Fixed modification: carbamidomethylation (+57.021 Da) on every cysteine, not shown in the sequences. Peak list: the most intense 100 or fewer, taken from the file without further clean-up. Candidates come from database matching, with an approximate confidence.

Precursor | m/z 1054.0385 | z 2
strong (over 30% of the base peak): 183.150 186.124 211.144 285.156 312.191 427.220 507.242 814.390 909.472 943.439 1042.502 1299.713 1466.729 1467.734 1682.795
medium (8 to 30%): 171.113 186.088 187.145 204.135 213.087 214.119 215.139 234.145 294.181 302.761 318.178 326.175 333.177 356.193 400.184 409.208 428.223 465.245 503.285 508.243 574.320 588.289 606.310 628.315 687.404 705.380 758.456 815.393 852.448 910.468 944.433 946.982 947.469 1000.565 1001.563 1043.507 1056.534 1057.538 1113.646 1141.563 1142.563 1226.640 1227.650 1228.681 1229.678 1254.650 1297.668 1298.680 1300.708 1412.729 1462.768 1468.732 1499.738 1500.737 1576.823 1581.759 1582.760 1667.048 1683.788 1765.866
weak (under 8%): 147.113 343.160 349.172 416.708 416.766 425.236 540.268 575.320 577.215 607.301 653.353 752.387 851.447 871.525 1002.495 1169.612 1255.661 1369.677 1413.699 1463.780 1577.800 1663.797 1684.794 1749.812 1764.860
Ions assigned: 147.113 y1+ +K; 204.135 y2+ +G; 318.178 y3+ +N; 465.245 y4+ +F; 628.315 y5+ +Y; 814.390 y6+ +W; 943.439 y7+ +E; 1042.502 y8+ +V; 1141.563 y9+ +V; 1254.650 y10+ +L; 1369.677 y11+ +D; 1466.729 y12+ +P; 1581.759 y13+ +D; 1682.795 y14+ +T; 946.982 y16++ +PI; 215.139 b2+ +LT; 312.191 b3+ +P; 186.124 y2-H2O+; 294.181 b3-H2O+; 187.145 a2+; 427.220 internal PITD; 653.353 internal PDLVVE; 428.223 internal PITD M+1; 815.393 y6+ M+1; 1043.507 y8+ M+1; 1142.563 y9+ M+1; 1255.661 y10+ M+1; 1467.734 y12+ M+1; 1468.732 y12+ M+2; 1582.760 y13+ M+1; 1683.788 y14+ M+1; 1684.794 y14+ M+2
Matches: {"LTPITDPDLVVEWYFNGK": 0.99}
Modifications: none; Calculated mass: 2106.0674 Da; Share of listed intensity explained: 42%; Bond coverage: 16 of 17; Organism: Drosophila melanogaster; Neutral mass: 2106.062 Da
Looks chimeric with: AVNASYSDAGLFGFVVSADSK [z=2] - 171.113 b2+; 234.145 y2+; 285.156 b3+; 349.172 y3+; 356.193 b4+; 507.242 y5+; 606.310 y6+; 705.380 y7+; 852.448 y8+; 909.472 y9+; 1056.534 y10+; 1169.612 y11+; 1226.640 y12+; 1499.738 y15+

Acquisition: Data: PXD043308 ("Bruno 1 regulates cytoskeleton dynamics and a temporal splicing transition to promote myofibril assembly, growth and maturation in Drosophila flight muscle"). Derived from Drosophila melanogaster. Digestion was done with trypsin. Acquisition details: instrument Q Exactive HF, fragmentation HCD.